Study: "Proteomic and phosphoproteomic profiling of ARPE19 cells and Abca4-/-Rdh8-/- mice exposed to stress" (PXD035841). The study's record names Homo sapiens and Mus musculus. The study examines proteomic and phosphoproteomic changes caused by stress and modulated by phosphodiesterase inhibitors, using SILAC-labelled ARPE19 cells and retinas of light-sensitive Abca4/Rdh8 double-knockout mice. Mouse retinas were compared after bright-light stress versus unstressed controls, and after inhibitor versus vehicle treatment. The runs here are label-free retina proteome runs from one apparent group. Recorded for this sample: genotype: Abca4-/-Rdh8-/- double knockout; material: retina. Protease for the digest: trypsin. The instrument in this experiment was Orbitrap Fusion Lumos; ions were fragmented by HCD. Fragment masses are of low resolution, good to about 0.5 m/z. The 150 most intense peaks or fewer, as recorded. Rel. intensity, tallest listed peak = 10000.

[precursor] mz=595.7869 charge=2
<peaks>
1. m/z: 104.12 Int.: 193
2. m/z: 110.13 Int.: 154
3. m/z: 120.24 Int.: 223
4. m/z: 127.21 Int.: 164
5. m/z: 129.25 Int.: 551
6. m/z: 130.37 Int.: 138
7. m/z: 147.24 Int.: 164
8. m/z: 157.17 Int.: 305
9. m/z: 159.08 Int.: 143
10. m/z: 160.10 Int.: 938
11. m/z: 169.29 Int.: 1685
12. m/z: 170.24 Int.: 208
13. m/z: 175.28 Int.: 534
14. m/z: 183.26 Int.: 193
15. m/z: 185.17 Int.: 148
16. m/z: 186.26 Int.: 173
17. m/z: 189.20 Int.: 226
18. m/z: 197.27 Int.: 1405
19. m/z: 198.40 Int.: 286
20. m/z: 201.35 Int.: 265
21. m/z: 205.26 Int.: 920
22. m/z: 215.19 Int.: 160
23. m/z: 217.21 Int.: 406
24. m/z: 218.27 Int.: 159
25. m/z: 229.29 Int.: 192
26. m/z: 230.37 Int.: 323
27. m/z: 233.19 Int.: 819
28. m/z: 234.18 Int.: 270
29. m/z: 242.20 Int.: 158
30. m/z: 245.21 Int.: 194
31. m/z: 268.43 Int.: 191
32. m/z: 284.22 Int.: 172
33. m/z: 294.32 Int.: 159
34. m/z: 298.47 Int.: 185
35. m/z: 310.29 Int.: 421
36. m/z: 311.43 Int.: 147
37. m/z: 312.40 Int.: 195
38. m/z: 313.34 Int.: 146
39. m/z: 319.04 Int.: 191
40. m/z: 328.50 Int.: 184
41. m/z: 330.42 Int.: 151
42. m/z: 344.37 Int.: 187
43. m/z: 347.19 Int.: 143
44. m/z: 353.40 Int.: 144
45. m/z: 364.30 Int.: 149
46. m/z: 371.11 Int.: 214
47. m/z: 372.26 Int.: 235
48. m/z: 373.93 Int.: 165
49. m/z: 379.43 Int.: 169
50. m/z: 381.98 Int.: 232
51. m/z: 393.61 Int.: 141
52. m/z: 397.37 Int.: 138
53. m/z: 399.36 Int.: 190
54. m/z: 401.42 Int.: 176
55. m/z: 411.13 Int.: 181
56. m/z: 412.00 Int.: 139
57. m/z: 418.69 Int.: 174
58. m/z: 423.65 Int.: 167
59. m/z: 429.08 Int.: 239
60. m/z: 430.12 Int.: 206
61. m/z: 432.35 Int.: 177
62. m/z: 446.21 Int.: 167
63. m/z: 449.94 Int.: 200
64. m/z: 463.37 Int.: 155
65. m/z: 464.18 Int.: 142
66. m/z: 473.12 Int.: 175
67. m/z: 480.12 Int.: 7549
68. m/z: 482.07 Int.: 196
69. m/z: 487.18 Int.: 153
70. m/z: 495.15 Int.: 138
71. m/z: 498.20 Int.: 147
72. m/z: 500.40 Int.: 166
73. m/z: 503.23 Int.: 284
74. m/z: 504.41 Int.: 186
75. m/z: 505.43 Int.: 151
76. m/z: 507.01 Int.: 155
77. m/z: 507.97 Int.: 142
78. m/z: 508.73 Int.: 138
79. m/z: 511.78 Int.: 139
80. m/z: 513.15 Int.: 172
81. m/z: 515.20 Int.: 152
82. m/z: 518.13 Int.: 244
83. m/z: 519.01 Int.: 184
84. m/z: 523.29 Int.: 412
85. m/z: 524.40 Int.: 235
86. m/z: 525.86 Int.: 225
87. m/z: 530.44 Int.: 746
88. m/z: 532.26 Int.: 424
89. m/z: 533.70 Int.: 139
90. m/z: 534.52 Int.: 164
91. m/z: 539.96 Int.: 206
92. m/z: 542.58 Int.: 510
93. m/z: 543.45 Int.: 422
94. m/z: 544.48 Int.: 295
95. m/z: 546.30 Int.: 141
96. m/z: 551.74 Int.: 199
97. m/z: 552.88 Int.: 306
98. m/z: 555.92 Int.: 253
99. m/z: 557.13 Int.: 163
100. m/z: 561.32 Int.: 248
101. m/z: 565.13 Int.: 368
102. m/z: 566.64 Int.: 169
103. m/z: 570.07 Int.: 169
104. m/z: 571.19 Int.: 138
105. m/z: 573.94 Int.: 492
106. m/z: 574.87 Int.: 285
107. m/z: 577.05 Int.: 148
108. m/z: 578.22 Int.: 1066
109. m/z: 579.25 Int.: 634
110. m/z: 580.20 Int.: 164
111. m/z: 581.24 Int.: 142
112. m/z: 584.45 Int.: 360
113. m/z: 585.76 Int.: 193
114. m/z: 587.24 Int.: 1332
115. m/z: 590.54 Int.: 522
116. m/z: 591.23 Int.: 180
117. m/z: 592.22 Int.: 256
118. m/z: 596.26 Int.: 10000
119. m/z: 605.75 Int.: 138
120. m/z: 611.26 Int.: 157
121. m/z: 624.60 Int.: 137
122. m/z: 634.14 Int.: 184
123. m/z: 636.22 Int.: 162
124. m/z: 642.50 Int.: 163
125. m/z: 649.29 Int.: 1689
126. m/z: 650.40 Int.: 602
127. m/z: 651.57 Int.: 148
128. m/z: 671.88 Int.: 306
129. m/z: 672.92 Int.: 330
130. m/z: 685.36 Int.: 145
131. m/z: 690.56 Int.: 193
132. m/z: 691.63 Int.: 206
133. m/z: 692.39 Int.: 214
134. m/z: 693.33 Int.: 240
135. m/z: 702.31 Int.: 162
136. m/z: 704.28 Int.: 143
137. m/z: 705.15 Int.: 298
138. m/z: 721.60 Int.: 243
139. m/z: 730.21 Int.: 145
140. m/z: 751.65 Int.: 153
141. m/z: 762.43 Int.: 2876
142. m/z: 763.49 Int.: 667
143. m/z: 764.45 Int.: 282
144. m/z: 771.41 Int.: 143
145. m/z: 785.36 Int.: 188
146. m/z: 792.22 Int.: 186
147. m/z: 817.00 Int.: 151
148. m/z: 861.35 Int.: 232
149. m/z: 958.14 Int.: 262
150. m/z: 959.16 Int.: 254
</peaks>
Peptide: MTPVLAC(cam)QDR
Conf.: 99%
Modifications: carbamidomethylation on C7 | Chemical formula: C48H83N15O16S2 | Precursor error: +0.7 ppm | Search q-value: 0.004 | Source protein: Bardet-Biedl syndrome 7 protein homolog (Bbs7, B1ATV5) | Protein's organism: Mus musculus | Observed mass: 1189.559 Da | Residues whose order the peaks leave open: P3-V4, C7-D9
Annotation:
mz,ion
175.28,y1
578.22,y4
649.29,y5
762.43,y6
480.12,y8^2
530.44,y9^2
233.19,b2
215.19,b2-H2O
205.26,a2
650.40,y5+i
763.49,y6+i